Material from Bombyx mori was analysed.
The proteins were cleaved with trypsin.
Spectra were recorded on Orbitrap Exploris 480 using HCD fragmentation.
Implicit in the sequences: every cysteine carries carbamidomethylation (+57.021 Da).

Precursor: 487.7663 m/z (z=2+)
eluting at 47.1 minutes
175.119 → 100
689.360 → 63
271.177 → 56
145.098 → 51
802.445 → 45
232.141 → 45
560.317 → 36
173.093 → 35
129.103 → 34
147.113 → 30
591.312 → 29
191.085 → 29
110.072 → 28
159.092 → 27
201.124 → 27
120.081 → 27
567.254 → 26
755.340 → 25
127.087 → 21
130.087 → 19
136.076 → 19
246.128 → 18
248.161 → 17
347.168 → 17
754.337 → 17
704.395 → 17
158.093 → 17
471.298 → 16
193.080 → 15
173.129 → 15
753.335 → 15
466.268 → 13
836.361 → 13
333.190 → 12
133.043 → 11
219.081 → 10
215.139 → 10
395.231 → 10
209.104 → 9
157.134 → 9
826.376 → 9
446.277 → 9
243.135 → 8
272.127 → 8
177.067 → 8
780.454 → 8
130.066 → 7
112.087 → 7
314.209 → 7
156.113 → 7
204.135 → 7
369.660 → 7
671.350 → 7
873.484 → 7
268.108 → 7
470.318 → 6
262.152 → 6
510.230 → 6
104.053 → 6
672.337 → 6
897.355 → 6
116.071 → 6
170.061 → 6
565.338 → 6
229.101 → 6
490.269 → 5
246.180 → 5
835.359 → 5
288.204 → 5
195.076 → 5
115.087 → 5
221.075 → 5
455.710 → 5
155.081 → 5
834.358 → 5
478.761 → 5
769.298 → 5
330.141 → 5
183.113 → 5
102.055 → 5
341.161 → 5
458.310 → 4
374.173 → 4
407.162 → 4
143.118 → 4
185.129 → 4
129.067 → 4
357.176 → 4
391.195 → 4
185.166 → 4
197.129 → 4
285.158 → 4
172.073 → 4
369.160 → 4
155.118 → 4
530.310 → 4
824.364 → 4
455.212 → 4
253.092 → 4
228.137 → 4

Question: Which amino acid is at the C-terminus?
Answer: The residue is arginine (R).

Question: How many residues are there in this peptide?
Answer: A total of 9 residues.

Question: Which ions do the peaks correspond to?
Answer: 102.055 is immonium E; 112.087 is immonium R-NH3; 145.098 is a2; 155.081 is b2-H2O; 158.093 is y1-NH3; 173.093 is b2; 175.119 is y1; 262.152 is y2; 333.190 is y3; 357.176 is internal IEN; 446.277 is y4; 478.761 is parent-H2O++; 560.317 is y5; 671.350 is y6-H2O; 672.337 is y6-NH3; 689.360 is y6; 802.445 is y7; 873.484 is y8

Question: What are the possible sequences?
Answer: {"TAIENLASR": "99%"}

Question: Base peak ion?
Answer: It is y1 at m/z 175.119: the last residue (R), charge 1+.

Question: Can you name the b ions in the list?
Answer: b2.

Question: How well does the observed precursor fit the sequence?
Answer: We calculate m/z 487.7669, so the error is -1.2 ppm.

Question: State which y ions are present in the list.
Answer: y1, y2, y3, y4, y5, y6, y7 and y8.